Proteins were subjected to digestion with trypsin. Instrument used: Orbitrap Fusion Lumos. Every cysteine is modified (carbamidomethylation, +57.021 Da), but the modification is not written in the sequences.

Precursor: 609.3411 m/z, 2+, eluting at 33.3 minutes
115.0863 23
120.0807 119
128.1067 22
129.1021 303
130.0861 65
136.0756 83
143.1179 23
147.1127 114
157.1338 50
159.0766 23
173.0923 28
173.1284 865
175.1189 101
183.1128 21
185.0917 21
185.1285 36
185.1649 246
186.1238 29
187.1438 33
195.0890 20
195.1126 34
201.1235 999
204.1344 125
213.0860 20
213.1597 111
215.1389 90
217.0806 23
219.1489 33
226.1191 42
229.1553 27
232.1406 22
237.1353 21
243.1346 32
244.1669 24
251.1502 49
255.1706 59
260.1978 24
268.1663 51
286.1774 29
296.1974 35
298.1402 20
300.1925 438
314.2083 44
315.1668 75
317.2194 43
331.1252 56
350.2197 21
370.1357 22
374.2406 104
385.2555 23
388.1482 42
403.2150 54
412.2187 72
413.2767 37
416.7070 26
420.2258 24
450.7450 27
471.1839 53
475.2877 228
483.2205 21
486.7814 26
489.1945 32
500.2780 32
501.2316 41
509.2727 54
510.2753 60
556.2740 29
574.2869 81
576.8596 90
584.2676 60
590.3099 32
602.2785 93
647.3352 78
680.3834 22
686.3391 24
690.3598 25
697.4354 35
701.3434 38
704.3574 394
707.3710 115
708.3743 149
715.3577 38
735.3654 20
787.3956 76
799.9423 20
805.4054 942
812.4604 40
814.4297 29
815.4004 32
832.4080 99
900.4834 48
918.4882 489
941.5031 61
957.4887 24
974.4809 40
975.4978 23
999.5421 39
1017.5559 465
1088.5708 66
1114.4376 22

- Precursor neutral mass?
  Applying (m/z − 1.00728) × 2 yields 1216.668 Da.

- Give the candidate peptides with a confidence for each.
  #1 TVVITGGN[Deamidated]TGIGK	99%

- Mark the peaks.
  201.12: b2 | 805.41: y9 | 173.13: a2 | 918.49: y10 | 1017.56: y11 | 300.19: b3 | 704.36: y8 | 129.10: y1-H2O | 185.16: internal VI-CO | 475.29: y5 | 204.13: y2 | 147.11: y1 | 213.16: internal VI | 374.24: y4 | 215.14: internal IT | 647.34: y7 | 787.40: y9-H2O | 315.17: y7-H2O^2 | 130.09: y1-NH3 | 331.13: internal TGGN[Deamidated] | 900.48: y10-H2O | 314.21: internal VIT | 317.22: y3 | 999.54: y11-H2O | 413.28: b4 | 296.20: internal VIT-H2O | 187.14: internal IT-CO | 500.28: y11-H2O^2 | 590.31: y6 | 186.12: y2-H2O | 450.75: y10-H2O^2 | 159.08: internal TG | 217.08: internal N[Deamidated]T | 183.11: b2-H2O